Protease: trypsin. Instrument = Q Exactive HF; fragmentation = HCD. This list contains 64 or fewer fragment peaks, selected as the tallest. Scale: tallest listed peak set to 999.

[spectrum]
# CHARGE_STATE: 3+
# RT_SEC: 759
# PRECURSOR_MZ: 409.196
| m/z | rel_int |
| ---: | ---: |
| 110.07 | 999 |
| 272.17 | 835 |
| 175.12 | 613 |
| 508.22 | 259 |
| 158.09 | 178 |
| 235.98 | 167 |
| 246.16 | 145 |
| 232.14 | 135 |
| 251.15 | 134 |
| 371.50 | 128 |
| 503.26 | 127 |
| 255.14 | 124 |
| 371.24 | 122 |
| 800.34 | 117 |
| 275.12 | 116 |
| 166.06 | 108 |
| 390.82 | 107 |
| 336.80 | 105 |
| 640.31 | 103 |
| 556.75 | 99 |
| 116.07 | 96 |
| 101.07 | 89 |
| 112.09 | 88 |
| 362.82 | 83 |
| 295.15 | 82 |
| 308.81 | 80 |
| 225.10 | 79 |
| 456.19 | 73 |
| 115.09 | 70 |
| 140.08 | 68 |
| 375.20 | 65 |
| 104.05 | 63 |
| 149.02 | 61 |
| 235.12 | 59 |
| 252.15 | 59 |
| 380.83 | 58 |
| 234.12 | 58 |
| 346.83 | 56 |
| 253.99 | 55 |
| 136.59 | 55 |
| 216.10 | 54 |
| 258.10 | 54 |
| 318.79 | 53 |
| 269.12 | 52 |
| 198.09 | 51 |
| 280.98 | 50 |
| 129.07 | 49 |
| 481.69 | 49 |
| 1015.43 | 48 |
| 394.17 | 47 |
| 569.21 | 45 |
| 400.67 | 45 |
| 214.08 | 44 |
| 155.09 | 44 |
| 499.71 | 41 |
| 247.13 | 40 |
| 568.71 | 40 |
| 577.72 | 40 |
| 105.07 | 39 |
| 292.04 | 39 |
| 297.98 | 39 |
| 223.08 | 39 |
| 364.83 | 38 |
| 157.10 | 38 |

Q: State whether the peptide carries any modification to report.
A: Modified: yes (carbamidomethylation on C5).

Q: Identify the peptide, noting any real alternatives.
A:
1) LPSQC(+57.02)HQEAR [secure, 99%]

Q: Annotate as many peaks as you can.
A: 101.07 = immonium Q; 110.07 = immonium H; 112.09 = immonium R-17; 158.09 = y1-17; 175.12 = y1; 198.09 = int. SQ-18; 216.10 = int. SQ; 246.16 = y2; 371.50 = y9^3; 375.20 = y3; 400.67 = y6^2; 456.19 = y7-17^2; 499.71 = y8-17^2; 503.26 = y4; 508.22 = y8^2; 556.75 = y9^2; 640.31 = y5; 800.34 = y6; 1015.43 = y8